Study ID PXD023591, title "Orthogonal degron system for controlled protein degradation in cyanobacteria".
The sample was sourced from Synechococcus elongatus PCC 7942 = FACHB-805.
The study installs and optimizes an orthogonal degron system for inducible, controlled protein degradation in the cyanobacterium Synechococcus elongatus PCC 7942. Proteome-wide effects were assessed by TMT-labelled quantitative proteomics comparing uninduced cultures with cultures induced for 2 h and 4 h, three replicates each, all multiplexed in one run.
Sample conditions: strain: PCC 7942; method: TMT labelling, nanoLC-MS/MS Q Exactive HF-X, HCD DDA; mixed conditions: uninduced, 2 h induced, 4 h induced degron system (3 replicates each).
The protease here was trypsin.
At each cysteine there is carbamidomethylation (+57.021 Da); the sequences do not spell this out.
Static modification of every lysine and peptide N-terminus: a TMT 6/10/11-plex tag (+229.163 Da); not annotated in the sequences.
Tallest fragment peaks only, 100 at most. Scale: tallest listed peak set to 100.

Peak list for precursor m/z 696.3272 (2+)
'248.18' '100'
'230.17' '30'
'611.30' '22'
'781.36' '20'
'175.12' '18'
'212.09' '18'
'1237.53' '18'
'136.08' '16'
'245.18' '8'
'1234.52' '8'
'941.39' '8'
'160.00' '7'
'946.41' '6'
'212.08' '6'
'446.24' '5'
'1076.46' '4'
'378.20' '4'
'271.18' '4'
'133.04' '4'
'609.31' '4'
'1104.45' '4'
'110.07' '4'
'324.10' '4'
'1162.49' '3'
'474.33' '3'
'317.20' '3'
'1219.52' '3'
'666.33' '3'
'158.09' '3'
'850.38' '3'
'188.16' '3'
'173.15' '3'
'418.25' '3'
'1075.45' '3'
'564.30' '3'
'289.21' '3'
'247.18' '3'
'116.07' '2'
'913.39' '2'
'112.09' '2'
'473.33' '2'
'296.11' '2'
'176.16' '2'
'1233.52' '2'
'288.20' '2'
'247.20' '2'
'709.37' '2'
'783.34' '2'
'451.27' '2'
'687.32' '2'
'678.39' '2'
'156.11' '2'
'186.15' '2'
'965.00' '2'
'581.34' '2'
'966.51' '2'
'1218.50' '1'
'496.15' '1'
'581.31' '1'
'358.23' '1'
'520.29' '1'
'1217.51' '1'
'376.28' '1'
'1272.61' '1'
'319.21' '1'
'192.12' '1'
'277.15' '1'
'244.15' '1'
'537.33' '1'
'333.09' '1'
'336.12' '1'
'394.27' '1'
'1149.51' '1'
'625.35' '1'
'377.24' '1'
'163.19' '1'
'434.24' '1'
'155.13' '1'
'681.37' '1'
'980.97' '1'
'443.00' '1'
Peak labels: 175.12: y1, 288.20: y2, 451.27: y3, 611.30: y4, 783.34: y6, 946.41: y7, 1075.45: y8, 317.20: b1, 446.24: b2, 609.31: b3, 666.33: b4, 781.36: b5, 941.39: b6, 1104.45: b7, 158.09: y1-17, 271.18: y2-17, 434.24: y3-17, 289.21: a1, 418.25: a2, 581.31: a3, 913.39: a6, 1076.46: a7, 687.32: precursor-18^2+, 333.09: internal GDC, 336.12: internal YGD, 496.15: internal YGDC, 112.09: R-17 immonium, 133.04: C(cam) immonium, 136.08: Y immonium, 230.17: cleaved tag
Sequence: SEYGDCYIR, 0.99
Modified residues: only the fixed ones
Mass error: +0.6 ppm
Cleavages seen: 8 of 8
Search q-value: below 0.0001
Measured neutral mass: 1390.640 Da
Order not shown by the fragments: none